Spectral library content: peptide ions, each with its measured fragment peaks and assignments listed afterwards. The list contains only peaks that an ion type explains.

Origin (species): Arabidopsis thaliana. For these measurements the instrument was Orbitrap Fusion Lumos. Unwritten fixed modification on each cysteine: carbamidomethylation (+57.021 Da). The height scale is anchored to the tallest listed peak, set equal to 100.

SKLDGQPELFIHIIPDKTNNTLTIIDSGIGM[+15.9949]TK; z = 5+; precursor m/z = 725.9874
moz: 110.072 abundance: 15 ion: imm. H
moz: 120.081 abundance: 46 ion: imm. F
moz: 129.103 abundance: 68 ion: y1-H2O
moz: 143.118 abundance: 20 ion: internal-GI-CO
moz: 147.113 abundance: 19 ion: y1
moz: 171.113 abundance: 14 ion: internal-GI
moz: 216.135 abundance: 31 ion: b2
moz: 229.119 abundance: 23 ion: internal-LD
moz: 388.219 abundance: 21 ion: y4-CH4SO
moz: 444.247 abundance: 16 ion: b4
moz: 452.218 abundance: 100 ion: y4
moz: 558.327 abundance: 19 ion: y6-CH4SO
moz: 565.303 abundance: 31 ion: y5
moz: 622.323 abundance: 59 ion: y6
moz: 629.330 abundance: 17 ion: b6
moz: 645.358 abundance: 29 ion: y7-CH4SO
moz: 683.364 abundance: 41 ion: b12++
moz: 709.357 abundance: 65 ion: y7
moz: 739.906 abundance: 55 ion: b13++
moz: 760.385 abundance: 42 ion: y8-CH4SO
moz: 796.448 abundance: 54 ion: b14++
moz: 806.369 abundance: 30 ion: y8-H2O
moz: 824.383 abundance: 100 ion: y8
moz: 859.471 abundance: 19 ion: b23+++
moz: 937.466 abundance: 19 ion: y9
moz: 1115.578 abundance: 14 ion: b10
moz: 1172.633 abundance: 16 ion: b21-H2O++
moz: 1228.669 abundance: 23 ion: b11
Chance of being right: 98%

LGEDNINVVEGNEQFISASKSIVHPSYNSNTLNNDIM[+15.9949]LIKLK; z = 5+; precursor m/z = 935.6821
moz: 110.072 abundance: 26 ion: imm. H
moz: 120.081 abundance: 33 ion: imm. F
moz: 129.103 abundance: 56 ion: y1-H2O
moz: 136.076 abundance: 20 ion: imm. Y
moz: 147.113 abundance: 30 ion: y1
moz: 171.113 abundance: 33 ion: b2
moz: 183.113 abundance: 19 ion: internal-IS-H2O
moz: 186.124 abundance: 90 ion: internal-NV-CO
moz: 201.124 abundance: 23 ion: internal-IS
moz: 214.119 abundance: 60 ion: internal-NV
moz: 228.134 abundance: 37 ion: internal-NI
moz: 230.078 abundance: 23 ion: internal-DN
moz: 260.197 abundance: 38 ion: y2
moz: 300.155 abundance: 19 ion: b3
moz: 301.115 abundance: 22 ion: internal-EGN
moz: 313.187 abundance: 28 ion: internal-NVV
moz: 388.292 abundance: 60 ion: y3
moz: 415.183 abundance: 37 ion: b4
moz: 501.229 abundance: 20 ion: a5
moz: 512.199 abundance: 81 ion: b5-NH3
moz: 529.226 abundance: 69 ion: b5
moz: 609.352 abundance: 27 ion: y10++
moz: 614.317 abundance: 32 ion: a6
moz: 614.459 abundance: 21 ion: y5
moz: 625.285 abundance: 55 ion: b6-NH3
moz: 642.310 abundance: 59 ion: b6
moz: 698.702 abundance: 27 ion: y18+++
moz: 739.326 abundance: 32 ion: b7-NH3
moz: 756.355 abundance: 35 ion: b7
moz: 761.496 abundance: 45 ion: y6
moz: 838.396 abundance: 49 ion: b8-NH3
moz: 855.424 abundance: 85 ion: b8
moz: 874.575 abundance: 29 ion: y7
moz: 954.491 abundance: 36 ion: b9
moz: 968.519 abundance: 44 ion: y26+++
moz: 1006.209 abundance: 30 ion: y27+++
moz: 1047.550 abundance: 100 ion: y18++
moz: 1055.240 abundance: 34 ion: y28+++
moz: 1103.658 abundance: 33 ion: y9
moz: 1197.952 abundance: 34 ion: y32+++
moz: 1217.693 abundance: 80 ion: y10
moz: 1240.973 abundance: 39 ion: y33+++
moz: 1273.994 abundance: 22 ion: y34+++
moz: 1274.328 abundance: 73 ion: y34+++ M+1
Chance of being right: 99%

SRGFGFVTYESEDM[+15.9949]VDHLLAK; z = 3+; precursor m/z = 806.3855
moz: 110.072 abundance: 17 ion: imm. H
moz: 120.081 abundance: 26 ion: imm. F
moz: 129.103 abundance: 44 ion: y1-H2O
moz: 130.087 abundance: 21 ion: y1-NH3
moz: 136.076 abundance: 100 ion: imm. Y
moz: 147.113 abundance: 39 ion: y1
moz: 201.124 abundance: 15 ion: y2-NH3
moz: 218.150 abundance: 33 ion: y2
moz: 331.235 abundance: 14 ion: y3
moz: 417.717 abundance: 17 ion: b8-H2O++
moz: 426.722 abundance: 12 ion: b8++
moz: 444.319 abundance: 11 ion: y4
moz: 581.377 abundance: 16 ion: y5
moz: 637.309 abundance: 14 ion: y11++
moz: 652.321 abundance: 35 ion: b6
moz: 696.408 abundance: 19 ion: y6
moz: 723.399 abundance: 15 ion: a7
moz: 751.390 abundance: 49 ion: b7
moz: 785.055 abundance: 26 ion: parent-CH4SO+++
moz: 800.711 abundance: 28 ion: parent-NH3+++
moz: 834.432 abundance: 29 ion: b8-H2O
moz: 852.438 abundance: 47 ion: b8
moz: 1015.502 abundance: 31 ion: b9
moz: 1043.965 abundance: 15 ion: b18++
moz: 1057.545 abundance: 18 ion: y9
moz: 1100.509 abundance: 19 ion: b19++
moz: 1144.546 abundance: 32 ion: b10
moz: 1209.615 abundance: 13 ion: y11-CH4SO
moz: 1273.612 abundance: 25 ion: y11
moz: 1402.655 abundance: 13 ion: y12
Chance of being right: 99%